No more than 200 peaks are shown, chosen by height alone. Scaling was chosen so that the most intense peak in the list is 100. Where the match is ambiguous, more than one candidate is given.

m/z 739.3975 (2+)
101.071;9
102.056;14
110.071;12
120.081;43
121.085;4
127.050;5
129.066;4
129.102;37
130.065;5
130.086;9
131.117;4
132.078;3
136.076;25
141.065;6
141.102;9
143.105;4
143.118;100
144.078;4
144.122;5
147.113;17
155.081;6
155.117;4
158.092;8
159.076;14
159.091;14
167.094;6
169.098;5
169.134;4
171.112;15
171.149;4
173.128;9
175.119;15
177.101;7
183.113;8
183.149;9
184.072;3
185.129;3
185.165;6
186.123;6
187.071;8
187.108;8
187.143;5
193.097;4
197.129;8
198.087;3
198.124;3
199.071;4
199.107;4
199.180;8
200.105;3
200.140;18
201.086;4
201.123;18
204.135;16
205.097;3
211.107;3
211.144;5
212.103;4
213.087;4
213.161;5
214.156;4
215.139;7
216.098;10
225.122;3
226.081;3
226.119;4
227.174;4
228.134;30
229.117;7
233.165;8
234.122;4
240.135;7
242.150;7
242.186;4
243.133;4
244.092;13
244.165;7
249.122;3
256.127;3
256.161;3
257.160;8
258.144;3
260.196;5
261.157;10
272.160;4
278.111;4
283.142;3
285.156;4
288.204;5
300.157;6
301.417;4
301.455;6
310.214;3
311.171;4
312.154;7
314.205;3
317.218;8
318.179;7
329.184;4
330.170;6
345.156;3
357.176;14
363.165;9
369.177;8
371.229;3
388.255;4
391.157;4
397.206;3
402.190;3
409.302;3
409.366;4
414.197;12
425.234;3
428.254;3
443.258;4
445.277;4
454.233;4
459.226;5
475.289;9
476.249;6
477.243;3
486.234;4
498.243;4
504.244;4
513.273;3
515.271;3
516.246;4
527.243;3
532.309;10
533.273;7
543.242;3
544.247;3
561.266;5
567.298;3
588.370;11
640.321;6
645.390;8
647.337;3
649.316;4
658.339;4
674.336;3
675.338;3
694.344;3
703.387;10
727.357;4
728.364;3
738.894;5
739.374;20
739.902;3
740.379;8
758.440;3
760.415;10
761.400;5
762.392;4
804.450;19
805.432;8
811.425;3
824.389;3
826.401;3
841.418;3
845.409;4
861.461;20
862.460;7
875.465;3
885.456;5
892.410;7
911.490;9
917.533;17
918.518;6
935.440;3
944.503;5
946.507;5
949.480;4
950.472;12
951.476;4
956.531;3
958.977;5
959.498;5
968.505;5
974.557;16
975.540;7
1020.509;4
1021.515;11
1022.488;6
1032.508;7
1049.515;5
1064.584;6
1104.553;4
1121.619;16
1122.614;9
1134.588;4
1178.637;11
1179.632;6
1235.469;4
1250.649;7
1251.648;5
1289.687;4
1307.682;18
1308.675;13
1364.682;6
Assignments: imm Q at 101.071 | imm E at 102.056 | imm F at 120.081 | imm F isotope at 121.085 | y1-H2O at 129.102 | y1-NH3 at 130.086 | a1 at 143.118 | a1 isotope at 144.122 | y1 at 147.113 | b1 at 171.112 | a2 at 200.140 | int(GEG-H2O) at 226.081 | b2 at 228.134 | y2-H2O at 242.186 | int(GEG) at 244.092 | y2 at 260.196 | int(GFL) at 318.179 | a3 at 329.184 | b3 at 357.176 | y3-NH3 at 371.229 | y3 at 388.255 | b4 at 414.197 | y4 at 475.289 | a5 at 533.273 | b5 at 561.266 | y5 at 588.370 | y7 at 804.450 | y8 at 917.533 | y10 at 1121.619 | y10 isotope at 1122.614 | y11 at 1250.649 | y11 isotope at 1251.648 | y12 at 1307.682 | y12 isotope at 1308.675
Candidate: (cam)-IGEGFLTDLSQLK
Est. probability: 70%

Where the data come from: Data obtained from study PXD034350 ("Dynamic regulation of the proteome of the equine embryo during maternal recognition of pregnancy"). Origin (species): Equus caballus. Conditions of this sample: material: embryo (conceptus). Digestion of the proteins employed trypsin. Fragment spectra were generated by HCD and measured on Q Exactive HF.